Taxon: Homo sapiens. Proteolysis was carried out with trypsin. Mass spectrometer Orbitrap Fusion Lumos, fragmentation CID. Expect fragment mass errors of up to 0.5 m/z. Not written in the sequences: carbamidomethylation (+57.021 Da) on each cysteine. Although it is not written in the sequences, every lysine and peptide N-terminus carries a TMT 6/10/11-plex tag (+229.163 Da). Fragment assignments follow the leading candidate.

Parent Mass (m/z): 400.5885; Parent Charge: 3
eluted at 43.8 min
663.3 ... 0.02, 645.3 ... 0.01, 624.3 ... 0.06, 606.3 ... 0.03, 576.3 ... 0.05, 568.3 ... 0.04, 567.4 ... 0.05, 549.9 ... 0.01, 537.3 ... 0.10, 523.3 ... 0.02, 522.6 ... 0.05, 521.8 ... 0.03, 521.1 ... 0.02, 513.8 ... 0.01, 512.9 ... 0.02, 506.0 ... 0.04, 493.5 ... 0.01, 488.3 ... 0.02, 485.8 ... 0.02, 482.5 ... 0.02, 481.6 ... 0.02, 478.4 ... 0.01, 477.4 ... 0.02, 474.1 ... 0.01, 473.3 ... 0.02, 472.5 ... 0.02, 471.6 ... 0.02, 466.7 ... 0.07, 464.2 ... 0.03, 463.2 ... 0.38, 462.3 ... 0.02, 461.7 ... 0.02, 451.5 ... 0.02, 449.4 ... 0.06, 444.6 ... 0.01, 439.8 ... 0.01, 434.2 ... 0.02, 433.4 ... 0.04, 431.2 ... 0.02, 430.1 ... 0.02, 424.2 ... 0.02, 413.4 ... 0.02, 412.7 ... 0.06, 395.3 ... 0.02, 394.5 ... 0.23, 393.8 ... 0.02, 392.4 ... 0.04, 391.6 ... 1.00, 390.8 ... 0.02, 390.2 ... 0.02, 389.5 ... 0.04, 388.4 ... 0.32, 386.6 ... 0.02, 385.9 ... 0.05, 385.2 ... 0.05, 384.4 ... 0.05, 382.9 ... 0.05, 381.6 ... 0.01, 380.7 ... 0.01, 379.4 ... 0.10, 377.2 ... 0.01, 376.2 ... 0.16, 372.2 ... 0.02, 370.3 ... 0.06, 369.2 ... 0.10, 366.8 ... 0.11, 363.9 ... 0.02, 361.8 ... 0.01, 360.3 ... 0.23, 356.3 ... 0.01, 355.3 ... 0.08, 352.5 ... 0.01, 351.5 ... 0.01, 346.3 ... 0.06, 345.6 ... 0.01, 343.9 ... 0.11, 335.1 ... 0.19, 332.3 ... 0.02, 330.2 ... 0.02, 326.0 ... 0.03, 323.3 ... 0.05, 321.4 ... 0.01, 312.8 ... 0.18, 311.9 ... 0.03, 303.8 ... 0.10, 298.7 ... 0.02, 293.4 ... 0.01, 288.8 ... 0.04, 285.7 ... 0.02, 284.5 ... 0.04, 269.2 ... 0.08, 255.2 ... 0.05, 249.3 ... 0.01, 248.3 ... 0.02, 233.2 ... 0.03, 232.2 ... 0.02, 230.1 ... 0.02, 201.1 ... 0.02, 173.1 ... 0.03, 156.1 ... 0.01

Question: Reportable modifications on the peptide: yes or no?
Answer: No, nothing to report.

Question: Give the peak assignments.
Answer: 376.2 -> y1 | 463.2 -> y2 | 576.3 -> y3 | 366.8 -> y5++ | 567.4 -> b3 | 624.3 -> b4 | 312.8 -> b4++ | 369.2 -> b5++ | 303.8 -> b4-H2O++ | 360.3 -> b5-H2O++ | 394.5 -> parent-H2O+++ | 377.2 -> y1 isotope | 464.2 -> y2 isotope

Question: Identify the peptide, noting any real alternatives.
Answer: HTVGLSK 90%

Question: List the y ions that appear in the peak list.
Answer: y1, y2, y3 and y5.

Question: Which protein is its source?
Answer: PRAME family member 12 (PRAMEF12, O95522), residues 399 to 405; it is shared, with other genes numbering 2.

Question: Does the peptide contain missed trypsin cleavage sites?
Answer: Zero.